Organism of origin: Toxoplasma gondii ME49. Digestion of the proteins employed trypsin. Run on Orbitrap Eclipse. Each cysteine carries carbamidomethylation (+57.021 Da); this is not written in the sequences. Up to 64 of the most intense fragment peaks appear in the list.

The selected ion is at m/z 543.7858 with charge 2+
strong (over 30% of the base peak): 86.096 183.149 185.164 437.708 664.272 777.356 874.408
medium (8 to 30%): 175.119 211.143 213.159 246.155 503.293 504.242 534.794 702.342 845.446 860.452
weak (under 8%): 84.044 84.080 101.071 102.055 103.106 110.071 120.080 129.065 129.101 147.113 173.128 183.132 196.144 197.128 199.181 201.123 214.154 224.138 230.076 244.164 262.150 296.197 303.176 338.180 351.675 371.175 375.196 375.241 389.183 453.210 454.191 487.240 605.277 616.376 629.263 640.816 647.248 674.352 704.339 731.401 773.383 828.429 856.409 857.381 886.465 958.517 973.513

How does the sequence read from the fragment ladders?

Since the precursor at m/z 543.7858 has charge 2+, its neutral mass is 1085.557 Da.

The y ladder begins at 19.018 (water plus a proton) and is read from the C-terminus:
y1 175.119: +156.101 = R
y2 246.155: +71.036 = A
y3 375.196: +129.041 = E
y4 504.242: +129.046 = E
y5 664.272: +160.030 = C(+57.02)
y6 777.356: +113.084 = L/I
y7 874.408: +97.052 = P
Last y ion to MH+: 212.16 = a gap, perhaps L/I + V

The steps fix {212.16}PLCEEAR, where a mass stands for residues that they leave open. Leu and Ile weigh the same, so both are written L.

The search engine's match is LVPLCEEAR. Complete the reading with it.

212.16: LV, 212.152 by calculation
The whole peptide comes to 1085.554 Da, against 1085.557 measured.

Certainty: almost certain, 99%
Labelled peaks: 84.04 (imm(E-H2O)); 86.10 (imm(L/I)); 102.06 (imm(E)); 175.12 (y1); 183.15 (internal PL-CO); 185.16 (a2); 197.13 (internal VP); 211.14 (internal PL); 213.16 (b2); 246.16 (y2); 371.18 (internal PLC); 375.20 (y3); 389.18 (y6++); 437.71 (y7++); 487.24 (y8++); 504.24 (y4); 629.26 (internal PLCEE); 647.25 (y5-NH3); 664.27 (y5); 777.36 (y6); 857.38 (y7-NH3); 874.41 (y7)